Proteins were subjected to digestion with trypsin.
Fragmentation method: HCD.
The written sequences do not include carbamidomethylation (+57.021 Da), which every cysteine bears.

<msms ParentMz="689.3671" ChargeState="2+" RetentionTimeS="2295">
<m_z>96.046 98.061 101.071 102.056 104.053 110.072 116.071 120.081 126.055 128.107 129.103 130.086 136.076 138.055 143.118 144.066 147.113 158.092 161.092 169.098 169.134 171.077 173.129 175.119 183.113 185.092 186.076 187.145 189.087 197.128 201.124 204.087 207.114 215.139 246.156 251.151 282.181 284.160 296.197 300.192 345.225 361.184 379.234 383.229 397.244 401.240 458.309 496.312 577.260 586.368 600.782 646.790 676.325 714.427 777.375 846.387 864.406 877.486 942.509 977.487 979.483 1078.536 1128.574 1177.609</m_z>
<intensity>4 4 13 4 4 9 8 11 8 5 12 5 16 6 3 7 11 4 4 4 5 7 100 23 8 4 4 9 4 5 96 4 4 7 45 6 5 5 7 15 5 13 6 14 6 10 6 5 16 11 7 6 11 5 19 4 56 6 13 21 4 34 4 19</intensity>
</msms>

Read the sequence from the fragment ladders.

The neutral mass of the precursor (m/z 689.3671, 2+) is 1376.720 Da.

Stepping through the y ions from the C-terminus, beginning from water plus a proton (19.018):
y1 175.119: +156.101 = R
y2 246.156: +71.037 = A
y3 361.184: +115.028 = D
y5 577.260: +216.076 = perhaps D + T, or E + S (order unknown)
y6 676.325: +99.065 = V
y7 777.375: +101.050 = T
y8 864.406: +87.031 = S
y9 977.487: +113.081 = L/I
y10 1078.536: +101.049 = T
y11 1177.609: +99.073 = V
Intact peptide (MH+) less the final y ion: 200.12 = perhaps L/I + S, or T + V (order unknown)

b ions in order from the N-terminus, measured from a proton (1.007):
b2 201.124: +200.117 = perhaps L/I + S, or T + V (order unknown)
b3 300.192: +99.068 = V
b4 401.240: +101.048 = T

So far the sequence reads [200.117]VTLSTV[216.076]DAR, with masses in place of the unread parts. L = Leu or Ile.

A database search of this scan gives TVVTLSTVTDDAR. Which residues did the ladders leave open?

200.117 = TV (calculated 200.116)
216.076 = TD (calculated 216.075)
Total: 1376.715 Da calculated, 1376.720 Da from the precursor.

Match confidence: confident, 99%
Peak annotations:
- 175.119: y1+
- 246.156: y2+
- 361.184: y3+
- 577.260: y5+
- 676.325: y6+
- 777.375: y7+
- 864.406: y8+
- 977.487: y9+
- 1078.536: y10+
- 1177.609: y11+
- 201.124: b2+
- 300.192: b3+
- 401.240: b4+
- 158.092: y1-NH3+
- 183.113: b2-H2O+
- 282.181: b3-H2O+
- 383.229: b4-H2O+
- 496.312: b5-H2O+
- 173.129: a2+
- 161.092: internal ST-CO
- 171.077: internal ST-H2O
- 187.145: internal TL-CO
- 189.087: internal ST
- 197.128: internal TL-H2O
- 215.139: internal TL